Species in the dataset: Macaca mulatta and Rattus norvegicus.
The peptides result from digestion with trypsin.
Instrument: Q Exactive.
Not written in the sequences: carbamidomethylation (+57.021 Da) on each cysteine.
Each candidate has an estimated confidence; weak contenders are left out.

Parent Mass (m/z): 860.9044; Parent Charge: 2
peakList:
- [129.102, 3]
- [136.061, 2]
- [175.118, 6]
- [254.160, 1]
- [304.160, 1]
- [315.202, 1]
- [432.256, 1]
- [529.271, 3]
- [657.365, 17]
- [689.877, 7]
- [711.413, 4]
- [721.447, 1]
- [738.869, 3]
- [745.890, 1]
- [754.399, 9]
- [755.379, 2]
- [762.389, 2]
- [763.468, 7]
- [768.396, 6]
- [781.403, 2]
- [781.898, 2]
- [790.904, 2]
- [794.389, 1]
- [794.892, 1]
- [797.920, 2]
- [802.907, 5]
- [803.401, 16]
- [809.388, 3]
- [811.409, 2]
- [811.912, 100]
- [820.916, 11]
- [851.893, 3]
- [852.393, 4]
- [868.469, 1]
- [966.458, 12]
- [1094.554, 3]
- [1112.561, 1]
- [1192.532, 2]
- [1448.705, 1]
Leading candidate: DEKRPEAAS(+79.97)PQKER, probability 99%
PTMs: phosphorylation on S9
Elemental formula: C67H114N23O28P
Precursor error: +0.1 ppm
Explained intensity: 65%
Precursor neutral mass: 1719.794 Da
Fragment assignments: [(175.118, "y1"), (254.160, "int. RP"), (304.160, "y2"), (432.256, "y3"), (529.271, "b4"), (657.365, "y5"), (689.877, "y12-98^2+"), (738.869, "y12^2+"), (754.399, "y13-98^2+"), (794.389, "y13-18^2+"), (794.892, "y13-18^2+ isotope"), (811.912, "prec-98^2+"), (851.893, "prec-18^2+"), (852.393, "prec-17^2+"), (868.469, "y8-98"), (1094.554, "y10-98"), (1192.532, "y10"), (1448.705, "b13-98")]